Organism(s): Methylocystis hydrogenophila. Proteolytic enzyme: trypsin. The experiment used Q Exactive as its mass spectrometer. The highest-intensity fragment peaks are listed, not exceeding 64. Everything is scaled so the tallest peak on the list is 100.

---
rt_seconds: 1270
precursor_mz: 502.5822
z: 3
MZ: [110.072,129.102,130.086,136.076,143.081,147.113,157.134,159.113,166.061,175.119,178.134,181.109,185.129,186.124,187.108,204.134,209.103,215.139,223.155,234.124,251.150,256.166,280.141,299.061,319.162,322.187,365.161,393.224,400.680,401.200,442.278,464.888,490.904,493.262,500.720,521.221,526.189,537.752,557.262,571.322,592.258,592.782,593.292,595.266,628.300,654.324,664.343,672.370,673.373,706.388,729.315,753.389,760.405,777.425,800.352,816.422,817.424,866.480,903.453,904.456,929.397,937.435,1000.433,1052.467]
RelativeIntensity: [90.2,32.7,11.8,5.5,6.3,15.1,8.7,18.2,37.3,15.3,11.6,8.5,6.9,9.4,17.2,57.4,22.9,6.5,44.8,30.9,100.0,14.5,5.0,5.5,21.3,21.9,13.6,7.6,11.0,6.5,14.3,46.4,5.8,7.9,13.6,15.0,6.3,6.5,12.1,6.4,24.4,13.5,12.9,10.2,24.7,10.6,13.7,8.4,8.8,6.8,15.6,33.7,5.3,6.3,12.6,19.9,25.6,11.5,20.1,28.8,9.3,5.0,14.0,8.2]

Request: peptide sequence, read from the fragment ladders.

The 3+ precursor ion, m/z 502.5822, has neutral mass 1504.725 Da.

In the y series, reading runs from the C-terminus and begins at water plus a proton (19.018):
y1 147.113: +128.095 = K
y2 204.134: +57.021 = G
y3 319.162: +115.028 = D
y5 521.221: +202.059 = possibly A + M, or D + S (order not shown)
y6 592.258: +71.037 = A
y7 729.315: +137.057 = H
y8 800.352: +71.037 = A
y9 929.397: +129.045 = E
y10 1000.433: +71.036 = A
Between the last y ion and the whole peptide (MH+): 505.30 = residues left unassigned

b series, N-terminal end first, starting from the mass of a proton (1.007):
b2 251.150: +250.143 = possibly H + L/I (order not shown)
b3 322.187: +71.037 = A
b4 393.224: +71.037 = A
b 706.388: +313.164 = residues left unassigned
b 777.425: +71.037 = A

The complement of y 1000.433 lies 113.08 from b 393.224: L/I

The steps fix [250.143]AALAEAHA[202.059]DGK, where a mass stands for residues that they leave open. I and L are not distinguished.

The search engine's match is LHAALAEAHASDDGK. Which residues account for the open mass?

The gap of 250.143 is LH, calculated 250.143.
The gap of 202.059 is SD, calculated 202.059.
The whole peptide comes to 1504.727 Da, against 1504.725 measured.

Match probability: 0.99
Fragment annotation: 110.07 = imm H, 129.10 = y(1)-H2O+, 130.09 = y(1)-NH3+, 143.08 = internal AA, 147.11 = y(1)+, 157.13 = internal AL-CO, 181.11 = internal HA-CO, 185.13 = internal AL, 186.12 = y(2)-H2O+, 187.11 = y(2)-NH3+, 204.13 = y(2)+, 209.10 = internal HA, 223.16 = a(2)+, 251.15 = b(2)+, 256.17 = internal AAL, 280.14 = internal HAA, 319.16 = y(3)+, 322.19 = b(3)+, 365.16 = y(7)++, 393.22 = b(4)+, 400.68 = y(8)++, 464.89 = y(14)+++, 493.26 = b(10)++, 500.72 = y(10)++, 521.22 = y(5)+, 557.26 = y(11)++, 592.26 = y(6)+, 592.78 = y(12)++, 628.30 = y(13)++, 706.39 = b(7)+, 729.32 = y(7)+, 777.43 = b(8)+, 800.35 = y(8)+, 929.40 = y(9)+, 1000.43 = y(10)+